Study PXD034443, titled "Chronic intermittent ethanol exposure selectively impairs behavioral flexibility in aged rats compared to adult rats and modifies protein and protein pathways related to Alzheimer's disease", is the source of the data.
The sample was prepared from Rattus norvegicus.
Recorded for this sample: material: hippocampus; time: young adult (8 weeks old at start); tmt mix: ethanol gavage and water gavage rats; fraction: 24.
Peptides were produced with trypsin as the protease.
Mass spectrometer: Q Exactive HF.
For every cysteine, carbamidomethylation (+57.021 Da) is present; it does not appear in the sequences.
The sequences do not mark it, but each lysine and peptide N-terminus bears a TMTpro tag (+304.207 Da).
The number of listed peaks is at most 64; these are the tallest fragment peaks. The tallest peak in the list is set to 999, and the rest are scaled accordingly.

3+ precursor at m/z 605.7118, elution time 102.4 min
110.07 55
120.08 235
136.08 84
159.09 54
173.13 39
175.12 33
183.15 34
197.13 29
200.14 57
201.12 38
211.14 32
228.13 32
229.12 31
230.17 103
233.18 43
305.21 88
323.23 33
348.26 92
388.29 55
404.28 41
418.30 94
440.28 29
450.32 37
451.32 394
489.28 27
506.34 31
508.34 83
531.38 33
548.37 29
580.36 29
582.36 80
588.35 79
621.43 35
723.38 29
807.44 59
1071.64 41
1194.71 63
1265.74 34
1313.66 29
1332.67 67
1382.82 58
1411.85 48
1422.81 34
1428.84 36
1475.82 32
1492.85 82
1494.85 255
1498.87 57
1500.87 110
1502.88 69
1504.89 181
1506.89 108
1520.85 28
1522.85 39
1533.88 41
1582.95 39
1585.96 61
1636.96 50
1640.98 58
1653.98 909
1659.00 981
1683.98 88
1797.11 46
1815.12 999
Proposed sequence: not identified
Neutral mass: 1814.114 Da